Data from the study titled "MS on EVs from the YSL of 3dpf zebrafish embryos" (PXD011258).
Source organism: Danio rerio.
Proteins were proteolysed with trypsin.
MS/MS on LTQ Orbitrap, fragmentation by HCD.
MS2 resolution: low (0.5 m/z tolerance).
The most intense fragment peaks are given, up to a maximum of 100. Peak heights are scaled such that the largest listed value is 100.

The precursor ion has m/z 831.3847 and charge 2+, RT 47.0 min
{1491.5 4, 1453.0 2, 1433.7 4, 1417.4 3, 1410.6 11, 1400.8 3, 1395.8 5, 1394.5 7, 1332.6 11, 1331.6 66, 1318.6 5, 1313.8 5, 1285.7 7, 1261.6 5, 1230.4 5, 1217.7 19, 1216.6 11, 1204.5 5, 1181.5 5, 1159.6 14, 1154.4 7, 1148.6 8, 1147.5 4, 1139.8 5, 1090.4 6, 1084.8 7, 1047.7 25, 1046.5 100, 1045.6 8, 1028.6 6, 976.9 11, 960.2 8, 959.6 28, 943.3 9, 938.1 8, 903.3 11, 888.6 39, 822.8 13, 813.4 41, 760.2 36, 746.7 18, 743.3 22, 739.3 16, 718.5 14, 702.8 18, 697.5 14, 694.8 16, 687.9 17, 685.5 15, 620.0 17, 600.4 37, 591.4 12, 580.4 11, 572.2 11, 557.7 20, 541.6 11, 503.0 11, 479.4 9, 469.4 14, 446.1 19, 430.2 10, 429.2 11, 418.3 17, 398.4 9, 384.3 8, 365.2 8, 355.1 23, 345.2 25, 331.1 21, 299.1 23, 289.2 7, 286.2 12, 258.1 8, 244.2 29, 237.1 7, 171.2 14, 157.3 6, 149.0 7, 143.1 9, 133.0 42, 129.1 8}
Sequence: GLC(+57.02)N(+0.98)GLSAQC(+57.02)PASTPK, 99%
Modifications: carbamidomethylation on C3, deamidation on N4 and carbamidomethylation on C10
Elemental formula: C67H112N20O25S2
Error: -0.0 ppm
Share of listed intensity explained: 52%
Bond coverage: 12 of 15
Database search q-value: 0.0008
Protein: Disintegrin and metalloproteinase domain-containing protein 10 (adam10a, A0A1D5NT24)
Residues: 546-561
Order not fixed by the main ion series: G1-L2, P11-A12, P15-K16
Annotated peaks: 129.1 y1-H2O | 143.1 a2 | 171.2 b2 | 244.2 y2 | 331.1 b3 | 345.2 y3 | 418.3 a4 | 429.2 b4-NH3 | 446.1 b4 | 503.0 b5 or y5 | 580.4 y11++ | 600.4 y6 | 685.5 b7-H2O | 743.3 y7-NH3 | 746.7 y14++ | 760.2 y7 | 888.6 y8 | 959.6 y9 | 1028.6 y10-H2O | 1046.5 y10 | 1047.7 y10 iso1 | 1159.6 y11 or b11 | 1216.6 y12 | 1230.4 b12 | 1313.8 y13-H2O | 1331.6 y13 | 1332.6 y13 iso1 | 1400.8 b14-H2O | 1491.5 y14